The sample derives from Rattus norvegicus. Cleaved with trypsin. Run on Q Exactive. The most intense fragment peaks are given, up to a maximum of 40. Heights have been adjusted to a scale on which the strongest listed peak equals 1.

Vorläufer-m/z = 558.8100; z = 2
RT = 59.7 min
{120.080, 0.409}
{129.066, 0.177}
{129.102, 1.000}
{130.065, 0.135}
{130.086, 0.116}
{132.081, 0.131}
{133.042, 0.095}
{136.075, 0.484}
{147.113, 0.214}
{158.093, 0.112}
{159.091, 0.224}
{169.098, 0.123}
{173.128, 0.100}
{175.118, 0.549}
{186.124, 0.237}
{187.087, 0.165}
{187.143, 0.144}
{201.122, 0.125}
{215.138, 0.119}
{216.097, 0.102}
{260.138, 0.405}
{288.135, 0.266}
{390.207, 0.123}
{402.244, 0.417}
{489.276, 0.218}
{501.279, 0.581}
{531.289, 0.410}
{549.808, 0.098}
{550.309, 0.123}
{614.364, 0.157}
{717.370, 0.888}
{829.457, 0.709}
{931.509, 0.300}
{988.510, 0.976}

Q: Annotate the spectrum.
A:
175.118	y1
402.244	y4
531.289	y5
717.370	y6
931.509	y8
988.510	y9
186.124	b2
158.093	y1-NH3
169.098	b2-NH3
549.808	precursor-H2O 2+
550.309	precursor-NH3 2+
187.143	internal TL-CO
215.138	internal TL
159.091	W immonium

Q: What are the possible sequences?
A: KGTLWEGGIR
Posterior probability: 99%

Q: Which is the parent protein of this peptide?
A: Arylsulfatase B (Arsb, P50430), residues 313 to 322.

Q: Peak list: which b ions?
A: b2.